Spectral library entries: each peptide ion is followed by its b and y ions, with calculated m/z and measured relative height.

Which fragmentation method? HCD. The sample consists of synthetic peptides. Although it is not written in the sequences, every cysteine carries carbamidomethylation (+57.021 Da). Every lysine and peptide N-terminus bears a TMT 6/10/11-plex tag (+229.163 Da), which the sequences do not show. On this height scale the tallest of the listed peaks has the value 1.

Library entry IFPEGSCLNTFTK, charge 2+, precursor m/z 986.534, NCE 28
343.254|0.81 "b1"
376.276|0.22 "y1"
477.323|0.18 "y2"
490.323|1.00 "b2"
587.375|0.03 "b3"
624.392|0.10 "y3"
716.418|0.17 "b4"
725.440|0.08 "y4"
741.877|0.12 "y11^2"
773.440|0.04 "b5"
815.411|0.26 "y12^2"
839.482|0.08 "y5"
860.472|0.04 "b6"
952.567|0.04 "y6"
1020.502|0.04 "b7"
1112.597|0.03 "y7"
1133.586|0.02 "b8"
1199.629|0.03 "y8"
1247.629|0.03 "b9"
1256.651|0.09 "y9"
1348.677|0.02 "b10"
1385.693|0.01 "y10"
1482.746|0.19 "y11"
1495.745|0.02 "b11"
1596.793|0.01 "b12"
1629.814|0.07 "y12"

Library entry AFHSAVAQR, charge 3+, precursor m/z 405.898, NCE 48
175.119|0.23 "y1"
293.171|0.07 "b3^2"
301.207|1.00 "b1"
303.178|0.03 "y2"
336.687|0.04 "b4^2"
374.215|0.09 "y3"
448.276|0.45 "b2"
473.283|0.05 "y4"
544.320|0.03 "y5"
585.335|0.01 "b3"
631.352|0.03 "y6"

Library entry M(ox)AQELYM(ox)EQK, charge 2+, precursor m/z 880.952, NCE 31
376.276|0.97 "y1"
377.206|0.63 "b1"
448.243|0.40 "b2"
504.334|1.00 "y2"
576.301|0.31 "b3"
633.377|0.49 "y3"
705.344|0.63 "b4"
780.412|0.40 "y4"
818.428|0.66 "b5"
943.476|0.57 "y5"
981.491|0.37 "b6"
1056.560|0.60 "y6"
1128.527|0.09 "b7"
1185.602|0.29 "y7"
1257.569|0.23 "b8"
1313.661|0.23 "y8"
1384.698|0.49 "y9"

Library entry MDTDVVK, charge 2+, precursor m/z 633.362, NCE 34
361.211|0.31 "b1"
376.276|0.78 "y1"
475.344|0.34 "y2"
476.238|0.88 "b2"
574.413|0.81 "y3"
577.285|0.11 "b3"
689.440|0.17 "y4"
692.312|1.00 "b4"
790.487|0.53 "y5"
890.449|0.30 "b6"
905.514|0.28 "y6"

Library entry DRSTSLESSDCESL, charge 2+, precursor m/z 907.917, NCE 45
132.102|0.47 "y1"
219.134|0.32 "y2"
345.197|0.61 "b1"
501.298|0.19 "b2"
509.772|0.86 "b7^2"
553.288|0.34 "b8^2"
596.804|0.14 "b9^2"
654.317|1.00 "b10^2"
776.410|0.16 "b5"
889.494|0.10 "b6"
1018.537|0.20 "b7"
1105.569|0.03 "b8"
1192.601|0.03 "b9"
1307.628|0.19 "b10"

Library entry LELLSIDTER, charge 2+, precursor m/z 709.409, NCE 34
175.119|0.51 "y1"
304.162|0.03 "y2"
343.254|0.30 "b1"
405.209|1.00 "y3"
472.297|0.34 "b2"
520.236|0.05 "y4"
585.381|0.25 "b3"
633.320|0.01 "y5"
698.465|0.30 "b4"
720.352|0.14 "y6"
785.497|0.22 "b5"
833.436|0.14 "y7"
898.581|0.06 "b6"
946.520|0.17 "y8"
1013.608|0.57 "b7"
1075.563|0.22 "y9"
1243.698|0.13 "b9"

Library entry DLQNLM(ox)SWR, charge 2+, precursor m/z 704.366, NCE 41
175.119|0.63 "y1"
345.197|0.91 "b1"
361.198|0.33 "y2"
448.230|0.22 "y3"
458.281|0.46 "b2"
532.271|0.02 "y8^2"
586.340|0.67 "b3"
700.383|1.00 "b4"
813.467|0.30 "b5"
960.502|0.02 "b6"
1063.535|0.01 "y8"

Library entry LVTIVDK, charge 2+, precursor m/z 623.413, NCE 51
343.254|1.00 "b1"
376.276|0.41 "y1"
442.323|0.53 "b2"
491.303|0.13 "y2"
543.370|0.36 "b3"
590.371|0.09 "y3"
656.454|0.04 "b4"
703.455|0.02 "y4"
804.503|0.02 "y5"

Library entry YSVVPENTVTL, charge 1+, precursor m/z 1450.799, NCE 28
393.234|0.05 "b1"
480.266|0.04 "b2"
579.334|0.26 "b3"
678.402|1.00 "b4"
773.404|0.20 "y7"
775.455|0.01 "b5"
872.472|0.04 "y8"
904.498|0.08 "b6"
1018.541|0.08 "b7"
1119.588|0.11 "b8"
1218.657|0.16 "b9"
1319.704|0.10 "b10"

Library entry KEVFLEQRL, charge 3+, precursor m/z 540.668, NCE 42
132.102|0.06 "y1"
288.203|0.06 "y2"
294.218|0.14 "b1^2"
358.739|0.89 "b2^2"
408.273|0.67 "b3^2"
416.262|0.54 "y3"
481.807|1.00 "b4^2"
538.349|0.59 "b5^2"
545.304|0.16 "y4"
587.428|0.03 "b1"
602.871|0.59 "b6^2"
658.388|0.17 "y5"
666.900|0.22 "b7^2"
716.471|0.05 "b2"
805.457|0.25 "y6"
815.539|0.04 "b3"
904.525|0.13 "y7"
962.608|0.04 "b4"
1033.568|0.09 "y8"
1075.692|0.02 "b5"